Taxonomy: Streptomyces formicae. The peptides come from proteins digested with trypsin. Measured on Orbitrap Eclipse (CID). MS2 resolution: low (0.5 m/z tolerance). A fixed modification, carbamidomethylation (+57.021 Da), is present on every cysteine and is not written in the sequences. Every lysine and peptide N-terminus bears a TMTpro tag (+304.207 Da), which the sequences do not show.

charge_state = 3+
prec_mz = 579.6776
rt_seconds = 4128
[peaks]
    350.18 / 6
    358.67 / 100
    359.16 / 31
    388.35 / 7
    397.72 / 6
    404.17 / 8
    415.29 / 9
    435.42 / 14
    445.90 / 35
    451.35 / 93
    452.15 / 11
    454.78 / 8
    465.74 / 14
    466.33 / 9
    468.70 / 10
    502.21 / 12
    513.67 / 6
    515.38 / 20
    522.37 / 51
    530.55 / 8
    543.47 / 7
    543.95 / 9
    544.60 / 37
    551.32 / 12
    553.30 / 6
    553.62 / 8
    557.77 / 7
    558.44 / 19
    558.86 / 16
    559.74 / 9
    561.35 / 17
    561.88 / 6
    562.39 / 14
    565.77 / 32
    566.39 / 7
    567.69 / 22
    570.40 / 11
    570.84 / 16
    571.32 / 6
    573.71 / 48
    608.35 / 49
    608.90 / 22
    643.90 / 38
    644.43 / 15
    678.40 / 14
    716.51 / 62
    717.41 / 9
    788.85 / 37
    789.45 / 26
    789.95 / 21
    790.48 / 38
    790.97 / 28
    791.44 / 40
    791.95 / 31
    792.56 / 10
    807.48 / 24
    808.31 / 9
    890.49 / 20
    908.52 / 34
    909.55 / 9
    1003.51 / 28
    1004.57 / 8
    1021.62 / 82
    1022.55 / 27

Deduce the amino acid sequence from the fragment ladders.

The precursor has m/z 579.6776 and charge 3+, which gives a neutral mass of 1736.011 Da.

y ladder from the C-terminus, baseline water + proton = 19.018:
y1 451.35: +432.33 = K(+304.21)
y2 522.37: +71.02 = A
y4 716.51: +194.14 = a gap, perhaps G + H, or P + P
Subtracting the last y ion from MH+: 1020.51 = a stretch that the mass alone does not identify

Start at 1.007 (a proton) and follow the b series from the N-terminus:
b2 515.38: +514.37 = a gap, perhaps L/I + P, after taking off the terminal +304.21
b3 678.40: +163.02 = Y
b4 807.48: +129.08 = E
b5 908.52: +101.04 = T
b6 1021.62: +113.10 = L/I

The steps fix <514.37>YETL<194.14>AK, where a mass stands for residues that they leave open. Any L could be I.

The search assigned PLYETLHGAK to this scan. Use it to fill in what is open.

The gap of 514.37 is [TMTpro]-PL, calculated 514.344.
The gap of 194.14 is HG, calculated 194.080.
The peptide's calculated mass is 1736.012 Da.

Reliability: confident
Fragment ions: y1 451.35, y2 522.37, y4 716.51, y5²⁺ 415.29, y6²⁺ 465.74, y7²⁺ 530.55, b2 515.38, b3 678.40, b4 807.48, b5 908.52, b5²⁺ 454.78, b6 1021.62, b8²⁺ 608.35, b9²⁺ 643.90, y3-H2O 561.35, b4-H2O 789.45, b5-H2O 890.49, b7-H2O²⁺ 570.84, b5-H2O²⁺ or y9³⁺ 445.90, prec-H2O³⁺ 573.71, y4 isotope 717.41, b4 isotope 808.31, b5 isotope 909.55, b6 isotope 1022.55